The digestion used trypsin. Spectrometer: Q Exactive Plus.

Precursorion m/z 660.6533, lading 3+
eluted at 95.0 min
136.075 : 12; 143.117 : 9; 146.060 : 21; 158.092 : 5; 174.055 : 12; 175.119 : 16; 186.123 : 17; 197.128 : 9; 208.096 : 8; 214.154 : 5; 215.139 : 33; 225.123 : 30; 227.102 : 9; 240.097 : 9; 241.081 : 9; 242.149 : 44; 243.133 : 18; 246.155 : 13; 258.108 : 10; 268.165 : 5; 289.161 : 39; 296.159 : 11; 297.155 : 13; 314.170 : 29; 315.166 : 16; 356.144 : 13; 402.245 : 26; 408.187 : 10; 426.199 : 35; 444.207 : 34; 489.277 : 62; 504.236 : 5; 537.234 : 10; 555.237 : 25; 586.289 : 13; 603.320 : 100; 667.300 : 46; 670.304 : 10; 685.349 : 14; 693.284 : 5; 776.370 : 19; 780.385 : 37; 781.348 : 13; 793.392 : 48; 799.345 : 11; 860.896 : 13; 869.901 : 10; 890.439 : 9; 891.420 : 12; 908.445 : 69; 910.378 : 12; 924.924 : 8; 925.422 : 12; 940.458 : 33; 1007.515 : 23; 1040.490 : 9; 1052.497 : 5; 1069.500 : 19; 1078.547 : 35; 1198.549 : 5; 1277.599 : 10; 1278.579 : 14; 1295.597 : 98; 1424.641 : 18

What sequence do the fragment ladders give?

The precursor at m/z 660.6533, charge 3+, has a neutral mass of 1978.938 Da.

y series, C-terminal end first, starting from the mass of water plus a proton (19.018):
y1 175.119: +156.101 = R
y(n) 289.161: +114.042 = possibly N, or G + G
y(n) 402.245: +113.084 = L/I
y(n) 489.277: +87.032 = S
y(n) 603.320: +114.043 = N
y(n) 793.392: +190.072 = W(+3.99)
y(n) 940.458: +147.066 = F
y(n) 1069.500: +129.042 = E
y(n) 1198.549: +129.049 = E
y(n) 1295.597: +97.048 = P
y(n) 1424.641: +129.044 = E
How far from the last y ion to MH+? 555.30 = an unassigned stretch

Starting from a proton (1.007), the b series reads from the N-terminus:
b2 242.149: +241.142 = a gap (could be L/I + Q, in either order)
b(n) 685.349: +443.200 = an unassigned stretch
b(n) 1040.490: +355.141 = an unassigned stretch

From b 242.149, y 1424.641 and the neutral mass: 314.16 = a gap (could be K + W, in either order)

Partial sequence: {241.142}{314.16}EPEEFW[+3.9949]NSL{114.042}R. Mass does not tell L from I, so L stands for either.

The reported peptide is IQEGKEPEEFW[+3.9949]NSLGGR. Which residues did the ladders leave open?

241.142 Da is IQ, whose residues add up to 241.143.
314.16 Da is EGK, whose residues add up to 314.159.
114.042 Da is GG, whose residues add up to 114.043.
The peptide's calculated mass is 1978.938 Da.

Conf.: probable
What each peak is: y1-NH3 (158.09), y1 (175.12), internal GK (186.12), a2 (214.15), b2-NH3 (225.12), internal EP (227.10), internal QE-H2O (240.10), b2 (242.15), internal QE (258.11), y3 (289.16), internal EGK-H2O (297.16), internal EGK (315.17), internal EPE (356.14), y4 (402.25), internal EGKE (444.21), y5 (489.28), y6-NH3 (586.29), y6 (603.32), b6 (685.35), internal PEEFW[+3.9949] (693.28), y7-NH3 (776.37), b13-NH3^2 (781.35), y7 (793.39), y15-H2O^2 (860.90), y15^2 (869.90), y16-H2O^2 (924.92), y16-NH3^2 (925.42), y8 (940.46), b9 (1040.49), y9 (1069.50), y10 (1198.55), y11-NH3 (1278.58), y11 (1295.60), y12 (1424.64)